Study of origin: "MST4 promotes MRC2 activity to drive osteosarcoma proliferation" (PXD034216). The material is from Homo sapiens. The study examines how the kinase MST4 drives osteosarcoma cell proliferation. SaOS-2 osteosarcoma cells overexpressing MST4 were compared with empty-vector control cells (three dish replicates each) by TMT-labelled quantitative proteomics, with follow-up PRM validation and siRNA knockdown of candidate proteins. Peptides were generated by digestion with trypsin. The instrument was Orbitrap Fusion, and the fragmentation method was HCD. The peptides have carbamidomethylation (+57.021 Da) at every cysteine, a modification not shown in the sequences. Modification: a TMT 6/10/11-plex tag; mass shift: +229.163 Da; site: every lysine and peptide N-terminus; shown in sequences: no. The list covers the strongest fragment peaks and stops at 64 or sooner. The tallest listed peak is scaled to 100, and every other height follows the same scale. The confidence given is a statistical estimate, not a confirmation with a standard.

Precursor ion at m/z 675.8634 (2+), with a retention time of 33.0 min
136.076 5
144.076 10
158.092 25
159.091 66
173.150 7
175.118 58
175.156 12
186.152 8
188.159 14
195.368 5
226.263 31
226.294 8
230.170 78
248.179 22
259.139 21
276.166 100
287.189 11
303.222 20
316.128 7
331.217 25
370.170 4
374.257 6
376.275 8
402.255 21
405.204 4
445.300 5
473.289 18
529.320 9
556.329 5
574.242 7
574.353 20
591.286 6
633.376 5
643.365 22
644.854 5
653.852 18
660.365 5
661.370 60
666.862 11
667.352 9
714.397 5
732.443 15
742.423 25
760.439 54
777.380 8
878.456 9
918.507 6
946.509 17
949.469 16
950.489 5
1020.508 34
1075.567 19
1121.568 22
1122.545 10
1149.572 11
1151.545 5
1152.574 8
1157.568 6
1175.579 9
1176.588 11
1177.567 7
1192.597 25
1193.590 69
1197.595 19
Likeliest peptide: TAATSVWETR 99%
PTMs: only the fixed ones; Elemental formula: C56[13C]4H96N15[15N]O19; Error: -1.5 ppm; Matched intensity: 64%; Backbone bonds with an ion: 9 of 9; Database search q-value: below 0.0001; From protein: Diacylglycerol lipase-beta (DAGLB, Q8NCG7); Neutral mass: 1349.712 Da
Fragment ions: y1-NH3 = 158.092; Imm-W = 159.091; y1 = 175.118; cleaved tag = 230.170; y2-NH3 = 259.139; y2 = 276.166; a1 = 303.222; internal-WE = 316.128; b1 = 331.217; a2 = 374.257; b2 = 402.255; y3 = 405.204; a3 = 445.300; b3 = 473.289; b4-H2O = 556.329; y4 = 591.286; a5 = 633.376; b5-H2O = 643.365; b5 = 661.370; prec-H2O^2+ = 666.862; prec-NH3^2+ = 667.352; a6 = 732.443; b6-H2O = 742.423; b6 = 760.439; y6 = 777.380; b7 = 946.509; y8 = 949.469; y9 = 1020.508; b8 = 1075.567